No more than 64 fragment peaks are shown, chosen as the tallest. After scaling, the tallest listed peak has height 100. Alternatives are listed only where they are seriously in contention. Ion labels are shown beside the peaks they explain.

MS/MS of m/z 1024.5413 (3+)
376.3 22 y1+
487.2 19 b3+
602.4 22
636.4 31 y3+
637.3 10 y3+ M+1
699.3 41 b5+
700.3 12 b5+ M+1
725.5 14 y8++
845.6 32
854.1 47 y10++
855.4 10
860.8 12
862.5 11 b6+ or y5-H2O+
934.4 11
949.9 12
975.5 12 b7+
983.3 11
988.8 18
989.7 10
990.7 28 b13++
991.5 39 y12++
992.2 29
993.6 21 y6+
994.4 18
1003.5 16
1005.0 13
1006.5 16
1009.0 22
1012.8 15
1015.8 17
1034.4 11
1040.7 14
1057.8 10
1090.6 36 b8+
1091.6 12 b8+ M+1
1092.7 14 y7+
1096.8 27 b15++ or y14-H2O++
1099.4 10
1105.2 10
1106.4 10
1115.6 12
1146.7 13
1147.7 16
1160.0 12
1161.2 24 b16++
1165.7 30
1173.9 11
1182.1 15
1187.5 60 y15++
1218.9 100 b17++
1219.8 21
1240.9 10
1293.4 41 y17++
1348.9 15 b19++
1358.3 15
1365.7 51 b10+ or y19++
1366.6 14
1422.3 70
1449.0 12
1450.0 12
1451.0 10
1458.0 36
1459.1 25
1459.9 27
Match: [+229.1629]-LGSPDYIDC[+57.0215]DQEK[+229.1629]VLEDFLK[+229.1629] (confidence 0.99)
Mods: a TMT 6/10/11-plex tag on the N-terminus, carbamidomethylation on C9, a TMT 6/10/11-plex tag on K13 and a TMT 6/10/11-plex tag on K20
Theoretical neutral mass: 3070.6141 Da
Precursor error: -3.9 ppm
Explained intensity: 49%
Observed mass: 3070.602 Da
Order taken from the database: L1-S3, P4-D5, Y6-I7, C9-D10, Q11-E12, L15-E16, F18-L19

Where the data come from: Origin (species): Rattus norvegicus. Liver homogenised, or plasma depleted of six abundant proteins; SDS denaturation, TCEP/iodoacetamide, acetone precipitation, trypsin/LysC digest, TMT labelling, high-pH reversed-phase fractionation into 8 fractions; nanoLC C18 75 cm, Orbitrap Fusion Lumos SPS-MS3. The digest was prepared with trypsin. These are CID spectra acquired on Orbitrap Fusion Lumos. Fragments were measured at unit resolution, so match them within 0.5 m/z.